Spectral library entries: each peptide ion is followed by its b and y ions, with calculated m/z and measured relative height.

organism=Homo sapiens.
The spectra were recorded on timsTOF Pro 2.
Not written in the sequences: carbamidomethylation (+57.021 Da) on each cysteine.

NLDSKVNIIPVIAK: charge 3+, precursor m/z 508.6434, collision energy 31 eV
527.355 = 1000 y5
228.134 = 436 b2
657.357 = 399 b6
640.439 = 340 y6
558.288 = 335 b5
331.234 = 319 y3
648.898 = 282 y12^2+
753.523 = 271 y7
547.868 = 261 y10^2+
771.400 = 239 b7
430.302 = 160 y4
218.150 = 69 y2
430.193 = 59 b4
867.566 = 53 y8
966.635 = 53 y9

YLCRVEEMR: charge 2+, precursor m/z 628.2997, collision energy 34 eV
950.440 = 1000 b7
564.245 = 682 y4
306.159 = 670 y2
593.286 = 541 b4
1081.480 = 376 b8
663.313 = 141 y5
435.202 = 129 y3

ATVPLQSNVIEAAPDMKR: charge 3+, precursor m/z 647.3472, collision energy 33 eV
323.671 = 1000 y5^2+
834.941 = 620 y15^2+
646.334 = 550 y5
910.499 = 450 b9
788.408 = 426 y7
303.214 = 403 y2
1668.874 = 395 y15
917.451 = 364 y8
1129.603 = 271 y10
1571.821 = 248 y14
1030.535 = 240 y9
1243.646 = 225 y11
459.229 = 194 y8^2+
434.254 = 186 y3
549.281 = 186 y4
717.371 = 186 y6
1330.678 = 186 y12
622.327 = 78 y11^2+

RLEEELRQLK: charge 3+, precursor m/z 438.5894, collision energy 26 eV
329.224 = 1000 y5^2+
463.756 = 657 b7^2+
584.328 = 611 b9^2+
528.278 = 528 b4
270.192 = 491 b2
657.441 = 463 y5
329.164 = 444 b5^2+
527.786 = 426 b8^2+
393.745 = 241 y6^2+
544.357 = 204 y4
399.235 = 194 b3
770.404 = 194 b6
1054.564 = 194 b8
657.320 = 102 b5

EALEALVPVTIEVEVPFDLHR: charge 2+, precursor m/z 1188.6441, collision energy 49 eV
312.178 = 1000 y2
726.403 = 750 b7
540.289 = 734 y4
425.262 = 469 y3
627.335 = 469 b6
1454.764 = 438 y12
443.214 = 422 b4
1493.810 = 391 b14
883.478 = 375 y7
1353.716 = 359 y11
784.410 = 344 y6
922.524 = 344 b9
1111.589 = 188 y9
1650.885 = 188 y14
514.251 = 172 b5
1553.832 = 172 y13

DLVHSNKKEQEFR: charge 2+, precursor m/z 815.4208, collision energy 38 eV
465.246 = 1000 b4
451.230 = 893 y3
708.331 = 393 y5
1455.723 = 375 b12
579.289 = 196 y4
1165.596 = 179 y9

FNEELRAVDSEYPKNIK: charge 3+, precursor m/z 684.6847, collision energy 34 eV
599.388 = 1000 y5
502.335 = 984 y4
381.729 = 968 y6^2+
374.240 = 952 y3
831.446 = 936 y14^2+
952.989 = 855 y16^2+
300.197 = 823 y5^2+
430.717 = 774 b7^2+
891.493 = 758 y7
762.451 = 709 y6
710.383 = 693 y12^2+
262.119 = 661 b2
489.766 = 629 y8^2+
959.495 = 597 b8
1161.553 = 597 b10
391.161 = 581 b3
839.907 = 548 b14^2+
978.525 = 403 y8
1290.596 = 403 b11
480.251 = 387 b8^2+
537.764 = 355 b9^2+
766.925 = 355 y13^2+
1093.552 = 339 y9
775.860 = 177 b13^2+
789.389 = 161 b6
860.426 = 161 b7
895.968 = 161 y15^2+
953.471 = 161 b16^2+
1074.521 = 161 b9
1192.621 = 161 y10
1453.659 = 161 b12

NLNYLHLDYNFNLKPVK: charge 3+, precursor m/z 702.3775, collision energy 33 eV
868.468 = 1000 b7
573.783 = 944 b9^2+
471.329 = 843 y4
343.234 = 832 y3
882.478 = 742 y14^2+
292.710 = 629 y5^2+
800.946 = 618 y13^2+
1237.658 = 584 y10
619.332 = 562 y10^2+
698.456 = 562 y6
744.404 = 562 y12^2+
630.804 = 551 b10^2+
505.241 = 540 b4
423.266 = 517 y7^2+
1350.742 = 494 y11
930.476 = 472 b15^2+
342.177 = 449 b3
959.567 = 449 y8
584.413 = 438 y5
675.874 = 427 y11^2+
996.041 = 382 y16^2+
755.383 = 326 b6
983.495 = 326 b8
1122.631 = 303 y9
1146.558 = 270 b9
1407.669 = 270 b11
845.524 = 259 y7
939.499 = 259 y15^2+
480.287 = 236 y8^2+
1487.801 = 236 y12
561.819 = 157 y9^2+
1260.601 = 135 b10

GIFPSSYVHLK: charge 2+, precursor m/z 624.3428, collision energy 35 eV
746.420 = 1000 y6
930.504 = 975 y8
397.256 = 716 y3
833.452 = 716 y7
1077.573 = 629 y9
659.388 = 617 y5
496.324 = 383 y4

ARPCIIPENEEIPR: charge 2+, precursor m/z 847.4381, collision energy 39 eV
514.298 = 1000 y4
1051.535 = 831 b9
385.256 = 545 y3
983.479 = 520 y8
1422.705 = 520 b12
598.313 = 506 b5
1466.731 = 364 y12
937.492 = 286 b8
1180.578 = 195 b10
711.397 = 143 b6
1309.620 = 143 b11
1209.647 = 130 y10

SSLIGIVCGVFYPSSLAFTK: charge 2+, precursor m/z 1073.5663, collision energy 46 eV
1316.688 = 1000 y12
887.466 = 973 b9
850.467 = 720 y8
986.534 = 720 b10
1013.530 = 720 y9
1160.599 = 613 y10
395.229 = 586 y3
248.160 = 573 y2
670.413 = 547 b7
579.350 = 533 y5
571.345 = 493 b6
666.382 = 467 y6
1259.667 = 413 y11
458.261 = 347 b5
288.155 = 333 b3
830.444 = 280 b8
1476.719 = 280 y13
1133.602 = 187 b11
1296.666 = 173 b12
401.239 = 147 b4
1575.788 = 133 y14

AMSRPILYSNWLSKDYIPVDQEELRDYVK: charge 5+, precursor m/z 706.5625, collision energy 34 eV
385.223 = 1000 b7^2+
745.878 = 929 y12^2+
466.755 = 905 b8^2+
963.483 = 869 b16^2+
697.352 = 821 y11^2+
881.951 = 798 b15^2+
526.275 = 690 y8^2+
1294.627 = 655 y10
656.355 = 631 b6
769.439 = 607 b7
543.271 = 595 b5
647.817 = 571 y10^2+
409.245 = 560 y3
461.753 = 548 y7^2+
524.271 = 536 y4
510.271 = 488 b9^2+
1198.610 = 428 y19^2+
1133.577 = 417 b10
1068.551 = 345 b18^2+
1393.696 = 333 y11
446.218 = 286 b4
1049.029 = 274 y17^2+
1319.656 = 262 b11
397.232 = 250 y6^2+
1051.542 = 250 y8
1490.749 = 155 y12
1005.513 = 119 y16^2+
1019.534 = 119 b9
1179.600 = 119 y9